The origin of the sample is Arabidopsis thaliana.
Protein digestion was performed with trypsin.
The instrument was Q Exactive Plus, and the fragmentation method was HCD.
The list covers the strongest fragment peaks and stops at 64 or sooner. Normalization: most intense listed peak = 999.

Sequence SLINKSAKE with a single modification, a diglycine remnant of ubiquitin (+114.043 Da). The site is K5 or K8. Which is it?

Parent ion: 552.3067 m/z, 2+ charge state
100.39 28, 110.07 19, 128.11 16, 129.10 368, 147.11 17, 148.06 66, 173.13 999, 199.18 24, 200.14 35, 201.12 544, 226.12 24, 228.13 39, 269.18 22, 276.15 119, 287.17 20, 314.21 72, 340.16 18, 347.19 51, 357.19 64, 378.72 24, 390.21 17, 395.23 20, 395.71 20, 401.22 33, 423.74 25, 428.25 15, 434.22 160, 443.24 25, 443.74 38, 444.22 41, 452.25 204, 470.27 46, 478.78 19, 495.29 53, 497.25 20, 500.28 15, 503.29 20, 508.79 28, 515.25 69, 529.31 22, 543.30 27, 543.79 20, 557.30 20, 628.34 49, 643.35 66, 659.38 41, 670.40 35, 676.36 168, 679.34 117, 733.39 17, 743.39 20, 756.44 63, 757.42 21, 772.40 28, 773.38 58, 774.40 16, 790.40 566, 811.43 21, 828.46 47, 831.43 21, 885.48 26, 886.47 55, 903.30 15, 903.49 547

Putting the modification on K5 matches y2 at 276.15, y3 at 347.19 and y4 at 434.22; putting it on K8 does not. SLINK(+114.04)SAKE, with K5 as the site.

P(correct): 99%
Ion assignments: 173.13 a2, 790.40 y6, 903.49 y7, 201.12 b2, 452.25 y7++, 676.36 y5, 434.22 y4, 276.15 y2, 314.21 b3, 515.25 internal NK(+114.04)SA, 148.06 y1, 357.19 internal NK(+114.04), 773.38 y6-NH3, 886.47 y7-NH3, 347.19 y3, 828.46 b7, 470.27 internal INK(+114.04), 444.22 internal NK(+114.04)S, 228.13 internal IN, 443.74 y7-NH3++, 200.14 internal AK, 401.22 internal K(+114.04)SA, 508.79 y8++, 772.40 y6-H2O, 543.30 parent-H2O++, 885.48 y7-H2O, 443.24 y7-H2O++, 529.31 internal K(+114.04)SAK, 757.42 b6, 811.43 b7-NH3, 543.79 parent-NH3++, 557.30 internal INK(+114.04)S, 287.17 internal SAK, 395.71 y6++, 478.78 b8++, 500.28 y8-NH3++, 428.25 b4